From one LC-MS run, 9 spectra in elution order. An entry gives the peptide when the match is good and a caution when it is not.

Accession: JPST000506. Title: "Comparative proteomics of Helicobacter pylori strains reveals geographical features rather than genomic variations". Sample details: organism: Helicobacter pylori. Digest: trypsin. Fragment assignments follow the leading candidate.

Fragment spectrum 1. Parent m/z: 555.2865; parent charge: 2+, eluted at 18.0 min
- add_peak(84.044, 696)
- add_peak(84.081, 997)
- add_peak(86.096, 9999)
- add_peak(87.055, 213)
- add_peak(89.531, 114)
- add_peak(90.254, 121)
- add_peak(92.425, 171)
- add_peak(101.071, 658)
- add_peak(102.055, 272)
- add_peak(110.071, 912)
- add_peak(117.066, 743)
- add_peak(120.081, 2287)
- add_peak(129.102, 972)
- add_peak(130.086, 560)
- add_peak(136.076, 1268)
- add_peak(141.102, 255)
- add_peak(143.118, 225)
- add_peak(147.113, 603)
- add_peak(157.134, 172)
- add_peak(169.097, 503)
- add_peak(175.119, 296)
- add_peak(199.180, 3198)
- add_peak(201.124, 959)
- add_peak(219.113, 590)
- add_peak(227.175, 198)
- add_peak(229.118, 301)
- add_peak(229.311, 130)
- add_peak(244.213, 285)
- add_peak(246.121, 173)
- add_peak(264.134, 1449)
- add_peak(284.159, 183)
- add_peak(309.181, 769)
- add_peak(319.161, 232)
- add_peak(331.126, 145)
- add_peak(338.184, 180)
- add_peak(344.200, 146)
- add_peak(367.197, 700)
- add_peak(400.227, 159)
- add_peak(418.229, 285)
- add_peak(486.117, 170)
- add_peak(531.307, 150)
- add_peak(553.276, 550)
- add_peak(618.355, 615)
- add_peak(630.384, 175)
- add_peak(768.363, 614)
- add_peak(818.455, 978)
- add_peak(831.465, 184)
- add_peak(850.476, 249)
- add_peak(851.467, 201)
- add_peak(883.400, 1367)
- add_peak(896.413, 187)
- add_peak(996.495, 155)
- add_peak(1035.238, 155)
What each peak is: 147.113: y1 | 367.197: y3 | 553.276: y4 | 768.363: y6 | 883.400: y7 | 227.175: b2 | 129.102: y1-H2O | 130.086: y1-NH3 | 199.180: a2 | 201.124: internal ID-CO | 229.118: internal ID | 331.126: internal DSQ | 84.044: imm. Q-NH3 | 84.081: imm. K-NH3 | 86.096: imm. L/I | 101.071: imm. Q | 136.076: imm. Y
Potential peptides:
1. LIDSQWGYK | very strong
Residues whose order the peaks leave open: S4-Q5, G7-Y8

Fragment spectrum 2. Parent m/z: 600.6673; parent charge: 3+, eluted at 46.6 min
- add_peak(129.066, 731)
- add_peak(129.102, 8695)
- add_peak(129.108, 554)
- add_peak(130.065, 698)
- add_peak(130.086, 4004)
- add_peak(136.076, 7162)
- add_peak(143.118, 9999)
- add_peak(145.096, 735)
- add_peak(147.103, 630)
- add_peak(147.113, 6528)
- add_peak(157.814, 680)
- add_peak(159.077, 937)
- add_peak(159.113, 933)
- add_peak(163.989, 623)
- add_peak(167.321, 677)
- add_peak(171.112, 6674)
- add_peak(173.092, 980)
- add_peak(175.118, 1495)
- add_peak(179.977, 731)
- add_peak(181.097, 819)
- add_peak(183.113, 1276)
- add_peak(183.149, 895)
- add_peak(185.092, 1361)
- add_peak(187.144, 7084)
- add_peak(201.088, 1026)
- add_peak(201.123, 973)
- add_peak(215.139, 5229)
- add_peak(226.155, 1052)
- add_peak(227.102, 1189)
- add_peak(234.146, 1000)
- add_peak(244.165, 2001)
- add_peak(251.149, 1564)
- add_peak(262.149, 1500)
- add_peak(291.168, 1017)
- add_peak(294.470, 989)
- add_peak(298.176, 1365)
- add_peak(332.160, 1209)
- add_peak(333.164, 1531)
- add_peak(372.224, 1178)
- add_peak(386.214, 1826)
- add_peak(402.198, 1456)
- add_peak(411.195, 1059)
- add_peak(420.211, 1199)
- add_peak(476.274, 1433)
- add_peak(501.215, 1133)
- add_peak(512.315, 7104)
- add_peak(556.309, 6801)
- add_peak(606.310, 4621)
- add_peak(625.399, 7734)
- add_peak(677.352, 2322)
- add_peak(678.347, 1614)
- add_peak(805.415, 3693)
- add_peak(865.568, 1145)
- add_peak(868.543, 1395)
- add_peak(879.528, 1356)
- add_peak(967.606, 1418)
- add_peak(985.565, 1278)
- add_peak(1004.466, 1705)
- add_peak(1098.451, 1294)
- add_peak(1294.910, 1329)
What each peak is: 147.113: y1 | 234.146: y2 | 291.168: y3 | 420.211: y4 | 606.310: y6 | 677.352: y7 | 805.415: y8 | 512.315: b4 | 625.399: b5 | 129.102: y1-H2O | 130.086: y1-NH3 | 402.198: y4-H2O | 298.176: internal IPS
Potential peptides:
1. RIIEIPSSVQASVEGSK | very strong
Organism: Helicobacter pylori | Residues whose order the peaks leave open: R1-E4, P6-V9, S12-V13

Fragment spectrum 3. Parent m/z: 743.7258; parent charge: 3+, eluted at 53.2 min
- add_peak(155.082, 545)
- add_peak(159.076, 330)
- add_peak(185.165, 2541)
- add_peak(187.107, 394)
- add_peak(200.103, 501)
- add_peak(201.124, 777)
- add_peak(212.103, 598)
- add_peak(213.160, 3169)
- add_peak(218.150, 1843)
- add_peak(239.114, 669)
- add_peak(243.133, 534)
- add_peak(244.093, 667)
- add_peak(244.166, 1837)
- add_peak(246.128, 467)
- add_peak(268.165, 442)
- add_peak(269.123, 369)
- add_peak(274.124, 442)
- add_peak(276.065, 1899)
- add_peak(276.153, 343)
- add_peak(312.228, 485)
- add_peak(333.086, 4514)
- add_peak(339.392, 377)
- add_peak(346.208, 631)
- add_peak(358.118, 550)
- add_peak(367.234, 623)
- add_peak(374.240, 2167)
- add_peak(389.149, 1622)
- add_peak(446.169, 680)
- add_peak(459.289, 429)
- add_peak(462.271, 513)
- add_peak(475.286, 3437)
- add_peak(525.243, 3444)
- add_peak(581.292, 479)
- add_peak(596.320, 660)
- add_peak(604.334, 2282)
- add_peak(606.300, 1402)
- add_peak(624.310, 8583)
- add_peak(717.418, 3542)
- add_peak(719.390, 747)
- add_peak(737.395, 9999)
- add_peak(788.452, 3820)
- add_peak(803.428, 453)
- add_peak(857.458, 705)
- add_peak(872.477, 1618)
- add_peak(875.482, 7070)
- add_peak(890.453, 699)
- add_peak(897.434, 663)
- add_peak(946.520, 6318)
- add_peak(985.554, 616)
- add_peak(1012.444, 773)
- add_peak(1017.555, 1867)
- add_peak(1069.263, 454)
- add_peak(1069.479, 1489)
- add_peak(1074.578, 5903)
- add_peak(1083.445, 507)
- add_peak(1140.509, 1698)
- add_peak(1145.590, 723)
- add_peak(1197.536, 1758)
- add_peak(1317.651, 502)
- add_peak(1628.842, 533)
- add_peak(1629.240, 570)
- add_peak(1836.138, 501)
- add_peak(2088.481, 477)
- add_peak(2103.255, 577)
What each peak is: 346.208: y3 | 459.289: y4 | 803.428: y7 | 890.453: y8 | 213.160: b2 | 312.228: b3 | 185.165: a2
Potential peptides:
1. VIVTPGLVESNTESNETLAQK | moderate
2. VIVTPGLVESNTESNETLQAK | very weak
The peaks leave doubt about the order of one residue pair.

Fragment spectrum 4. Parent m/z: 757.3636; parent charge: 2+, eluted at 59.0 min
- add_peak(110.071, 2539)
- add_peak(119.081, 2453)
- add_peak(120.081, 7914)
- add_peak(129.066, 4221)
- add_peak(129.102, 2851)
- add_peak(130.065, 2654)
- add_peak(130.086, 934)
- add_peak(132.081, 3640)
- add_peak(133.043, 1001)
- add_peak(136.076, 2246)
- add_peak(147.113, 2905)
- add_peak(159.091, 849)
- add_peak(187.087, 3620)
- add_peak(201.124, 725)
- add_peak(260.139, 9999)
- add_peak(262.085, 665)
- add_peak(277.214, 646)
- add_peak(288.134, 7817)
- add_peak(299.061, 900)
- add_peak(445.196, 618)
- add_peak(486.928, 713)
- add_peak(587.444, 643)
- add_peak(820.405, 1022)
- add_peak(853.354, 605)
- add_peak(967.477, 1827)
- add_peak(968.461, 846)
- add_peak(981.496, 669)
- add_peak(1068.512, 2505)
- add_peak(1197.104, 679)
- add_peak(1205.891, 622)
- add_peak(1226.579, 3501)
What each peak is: 147.113: y1 | 820.405: y7 | 967.477: y8 | 1068.512: y9 | 1226.579: y11 | 288.134: b2 | 129.102: y1-H2O | 130.086: y1-NH3 | 260.139: a2 | 120.081: imm. F | 159.091: imm. W
Potential peptides:
1. TWSATFNDTTLEK | strong
Residues whose order the peaks leave open: T1-W2, S3-A4, N7-E12

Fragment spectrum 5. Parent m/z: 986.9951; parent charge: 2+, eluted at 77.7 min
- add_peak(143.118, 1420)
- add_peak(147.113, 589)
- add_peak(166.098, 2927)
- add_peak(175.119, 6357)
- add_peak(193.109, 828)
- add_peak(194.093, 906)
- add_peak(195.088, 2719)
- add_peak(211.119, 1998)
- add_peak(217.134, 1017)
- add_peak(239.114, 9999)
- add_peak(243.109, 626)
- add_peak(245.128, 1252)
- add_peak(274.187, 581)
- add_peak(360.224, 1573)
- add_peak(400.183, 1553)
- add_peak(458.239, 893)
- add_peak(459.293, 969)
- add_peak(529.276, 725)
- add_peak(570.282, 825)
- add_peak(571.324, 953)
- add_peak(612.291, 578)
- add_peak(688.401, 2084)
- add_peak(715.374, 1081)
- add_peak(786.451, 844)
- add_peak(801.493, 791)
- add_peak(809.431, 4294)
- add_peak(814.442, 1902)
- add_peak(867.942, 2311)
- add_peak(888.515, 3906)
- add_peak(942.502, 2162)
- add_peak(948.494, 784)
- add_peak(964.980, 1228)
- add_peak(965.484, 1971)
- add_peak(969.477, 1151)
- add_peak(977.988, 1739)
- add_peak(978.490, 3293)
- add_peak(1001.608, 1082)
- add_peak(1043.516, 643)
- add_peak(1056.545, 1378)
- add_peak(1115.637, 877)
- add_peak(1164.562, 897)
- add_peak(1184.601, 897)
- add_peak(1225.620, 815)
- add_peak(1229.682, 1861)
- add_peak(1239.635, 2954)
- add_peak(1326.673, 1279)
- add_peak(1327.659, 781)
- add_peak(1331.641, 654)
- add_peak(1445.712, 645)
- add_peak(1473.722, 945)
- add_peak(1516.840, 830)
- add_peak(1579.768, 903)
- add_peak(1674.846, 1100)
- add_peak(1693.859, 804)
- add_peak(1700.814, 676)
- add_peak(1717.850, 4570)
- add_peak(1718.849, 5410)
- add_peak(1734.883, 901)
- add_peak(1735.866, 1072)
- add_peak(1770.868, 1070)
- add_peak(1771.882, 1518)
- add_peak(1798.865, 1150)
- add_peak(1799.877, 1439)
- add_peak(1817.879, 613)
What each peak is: 175.119: y1 | 274.187: y2 | 809.431: y6 | 1734.883: y13 | 867.942: y13++ | 239.114: b2 | 1164.562: b9 | 1798.865: b14 | 1225.620: y9-NH3 | 1326.673: y10-NH3 | 1473.722: y11-NH3 | 1717.850: y13-NH3 | 612.291: b5-H2O | 211.119: a2 | 1770.868: a14 | 977.988: precursor-H2O++ | 978.490: precursor-NH3++ | 217.134: internal PF-CO | 245.128: internal PF | 1718.849: y13-NH3 M+1 | 1771.882: a14 M+1 | 1799.877: b14 M+1
Potential peptides:
1. HTPFFTNYRPQFYVR | strong
Organism: Helicobacter pylori | Residues whose order the peaks leave open: H1-T2, P3-R9, P10-Y13

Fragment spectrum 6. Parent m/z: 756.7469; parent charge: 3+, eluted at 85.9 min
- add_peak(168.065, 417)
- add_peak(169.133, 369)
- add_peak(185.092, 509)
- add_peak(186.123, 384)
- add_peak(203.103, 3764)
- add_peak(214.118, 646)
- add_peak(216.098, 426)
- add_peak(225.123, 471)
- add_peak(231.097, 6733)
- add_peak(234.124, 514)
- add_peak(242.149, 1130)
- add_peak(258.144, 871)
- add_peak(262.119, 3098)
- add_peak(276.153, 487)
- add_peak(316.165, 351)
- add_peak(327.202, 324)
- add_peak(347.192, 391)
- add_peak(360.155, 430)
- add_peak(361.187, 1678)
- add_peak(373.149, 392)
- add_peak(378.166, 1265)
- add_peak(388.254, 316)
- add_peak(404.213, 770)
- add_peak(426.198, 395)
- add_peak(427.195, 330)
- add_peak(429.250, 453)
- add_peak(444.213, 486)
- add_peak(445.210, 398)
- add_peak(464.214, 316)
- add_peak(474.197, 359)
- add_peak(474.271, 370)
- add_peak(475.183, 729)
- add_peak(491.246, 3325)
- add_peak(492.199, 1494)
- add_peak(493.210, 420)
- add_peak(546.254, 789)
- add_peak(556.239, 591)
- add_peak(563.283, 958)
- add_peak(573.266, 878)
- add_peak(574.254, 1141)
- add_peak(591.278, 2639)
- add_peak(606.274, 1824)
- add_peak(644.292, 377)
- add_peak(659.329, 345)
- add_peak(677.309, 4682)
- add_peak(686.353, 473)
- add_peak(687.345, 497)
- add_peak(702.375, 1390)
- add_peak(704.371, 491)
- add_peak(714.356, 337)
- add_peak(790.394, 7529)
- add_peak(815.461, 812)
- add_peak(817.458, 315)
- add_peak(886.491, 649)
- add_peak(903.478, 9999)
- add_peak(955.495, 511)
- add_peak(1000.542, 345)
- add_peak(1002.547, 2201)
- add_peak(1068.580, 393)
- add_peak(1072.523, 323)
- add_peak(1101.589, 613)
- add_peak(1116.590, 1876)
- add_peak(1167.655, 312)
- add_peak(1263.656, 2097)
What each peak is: 388.254: y3 | 702.375: y6 | 815.461: y7 | 886.491: y8 | 1000.542: y9 | 1101.589: y10 | 242.149: b2 | 955.495: b9 | 1068.580: b10 | 1167.655: b11 | 258.144: y2-NH3 | 225.123: b2-NH3
Potential peptides:
1. IQNASGRVELVTNALGQEIQK | strong
Residues whose order the peaks leave open: I1-Q2, N3-E9, G16-E18, I19-K21

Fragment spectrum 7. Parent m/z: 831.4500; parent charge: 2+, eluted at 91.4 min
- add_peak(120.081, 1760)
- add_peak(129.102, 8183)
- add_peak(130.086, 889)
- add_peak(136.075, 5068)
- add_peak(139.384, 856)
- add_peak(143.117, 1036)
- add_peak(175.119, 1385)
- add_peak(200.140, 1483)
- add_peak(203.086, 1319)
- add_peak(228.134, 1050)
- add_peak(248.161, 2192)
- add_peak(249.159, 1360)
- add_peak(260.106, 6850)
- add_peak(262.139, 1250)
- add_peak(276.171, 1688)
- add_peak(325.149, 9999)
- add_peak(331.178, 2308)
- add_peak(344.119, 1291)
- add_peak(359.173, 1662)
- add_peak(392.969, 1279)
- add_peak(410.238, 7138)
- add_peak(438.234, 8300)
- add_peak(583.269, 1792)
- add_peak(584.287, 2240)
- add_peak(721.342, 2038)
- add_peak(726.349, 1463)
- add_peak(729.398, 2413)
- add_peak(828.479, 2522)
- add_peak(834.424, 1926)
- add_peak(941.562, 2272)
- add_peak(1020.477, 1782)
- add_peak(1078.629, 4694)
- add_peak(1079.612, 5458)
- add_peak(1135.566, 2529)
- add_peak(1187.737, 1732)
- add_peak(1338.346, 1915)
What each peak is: 175.119: y1 | 729.398: y6 | 828.479: y7 | 941.562: y8 | 1078.629: y9 | 584.287: b5 | 721.342: b6 | 834.424: b7 | 120.081: imm. F
Potential peptides:
1. GFELHHIVPLC(cam)LAR | strong
Residues whose order the peaks leave open: G1-H5, P9-A13

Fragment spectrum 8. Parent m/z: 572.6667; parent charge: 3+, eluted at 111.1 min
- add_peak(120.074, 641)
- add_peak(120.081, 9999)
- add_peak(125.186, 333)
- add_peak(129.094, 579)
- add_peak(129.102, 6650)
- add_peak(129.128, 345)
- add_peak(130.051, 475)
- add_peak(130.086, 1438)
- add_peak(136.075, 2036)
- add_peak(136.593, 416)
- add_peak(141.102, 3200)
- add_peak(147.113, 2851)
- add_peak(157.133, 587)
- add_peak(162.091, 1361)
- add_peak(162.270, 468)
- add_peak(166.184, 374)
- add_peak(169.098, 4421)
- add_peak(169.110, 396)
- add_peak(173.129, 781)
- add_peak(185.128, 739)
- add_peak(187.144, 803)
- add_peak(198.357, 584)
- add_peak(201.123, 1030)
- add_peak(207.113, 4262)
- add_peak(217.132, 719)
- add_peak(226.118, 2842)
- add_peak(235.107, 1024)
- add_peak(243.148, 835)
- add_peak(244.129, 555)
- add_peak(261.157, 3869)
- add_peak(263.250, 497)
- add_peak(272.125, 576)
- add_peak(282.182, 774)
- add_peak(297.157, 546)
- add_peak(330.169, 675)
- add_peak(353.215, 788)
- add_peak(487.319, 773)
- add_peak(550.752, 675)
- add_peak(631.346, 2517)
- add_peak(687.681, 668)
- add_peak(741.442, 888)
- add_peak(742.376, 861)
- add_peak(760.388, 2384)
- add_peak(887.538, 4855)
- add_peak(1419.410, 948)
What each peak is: 147.113: y1 | 261.157: y2 | 487.319: y4 | 887.538: y8 | 741.442: y14++ | 235.107: b2 | 129.102: y1-H2O | 130.086: y1-NH3 | 244.129: y2-NH3 | 207.113: a2 | 141.102: internal PA-CO | 157.133: internal AL-CO | 169.098: internal PA | 185.128: internal AL | 282.182: internal PAL | 353.215: internal PALA | 120.081: imm. F
Potential peptides:
1. FSPALANKPFGVLLNK | strong
Residues whose order the peaks leave open: F1-S2, P3-K8, P9-V12

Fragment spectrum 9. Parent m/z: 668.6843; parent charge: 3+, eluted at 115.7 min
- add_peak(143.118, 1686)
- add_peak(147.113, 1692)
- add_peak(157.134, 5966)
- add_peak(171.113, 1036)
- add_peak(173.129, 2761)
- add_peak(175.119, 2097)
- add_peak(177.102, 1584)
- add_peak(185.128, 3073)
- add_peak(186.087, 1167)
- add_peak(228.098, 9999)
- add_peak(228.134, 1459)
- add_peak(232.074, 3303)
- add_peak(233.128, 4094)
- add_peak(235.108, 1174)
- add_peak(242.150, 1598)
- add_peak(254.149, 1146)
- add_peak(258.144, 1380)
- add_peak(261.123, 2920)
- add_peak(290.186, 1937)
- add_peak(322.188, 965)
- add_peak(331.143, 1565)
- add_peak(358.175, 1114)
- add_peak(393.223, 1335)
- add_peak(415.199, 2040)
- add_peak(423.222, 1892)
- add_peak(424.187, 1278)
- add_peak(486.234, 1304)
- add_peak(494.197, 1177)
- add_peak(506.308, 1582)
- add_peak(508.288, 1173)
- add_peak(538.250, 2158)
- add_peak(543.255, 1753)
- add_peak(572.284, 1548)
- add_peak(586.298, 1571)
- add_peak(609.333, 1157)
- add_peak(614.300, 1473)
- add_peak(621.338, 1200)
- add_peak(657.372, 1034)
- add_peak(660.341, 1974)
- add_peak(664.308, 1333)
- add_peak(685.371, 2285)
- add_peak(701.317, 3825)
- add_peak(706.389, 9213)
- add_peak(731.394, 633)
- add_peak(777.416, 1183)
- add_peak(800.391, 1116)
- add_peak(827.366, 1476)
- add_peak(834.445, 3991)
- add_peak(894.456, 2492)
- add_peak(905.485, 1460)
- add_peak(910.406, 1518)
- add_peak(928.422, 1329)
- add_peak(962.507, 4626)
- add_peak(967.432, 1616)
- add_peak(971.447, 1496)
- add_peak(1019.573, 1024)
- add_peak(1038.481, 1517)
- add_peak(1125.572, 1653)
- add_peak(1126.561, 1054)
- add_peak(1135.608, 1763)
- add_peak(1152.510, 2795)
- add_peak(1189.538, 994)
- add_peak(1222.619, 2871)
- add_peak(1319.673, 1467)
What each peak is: 175.119: y1 | 508.288: y4 | 609.333: y5 | 706.389: y6 | 777.416: y7 | 834.445: y8 | 905.485: y9 | 962.507: y10 | 1125.572: y11 | 1222.619: y12 | 1319.673: y13 | 660.341: y13++ | 232.074: b2 | 572.284: b6 | 685.371: b7 | 657.372: a7 | 186.087: internal GAG | 228.134: internal GVA | 331.143: internal C(cam)LG | 358.175: internal PPY | 415.199: internal PPYG | 486.234: internal PPYGA | 543.255: internal PPYGAG
Potential peptides:
1. AC(cam)LGVALPPYGAGAPTYAVR | very strong
Residues whose order the peaks leave open: A1-C2, L3-A6, Y17-V19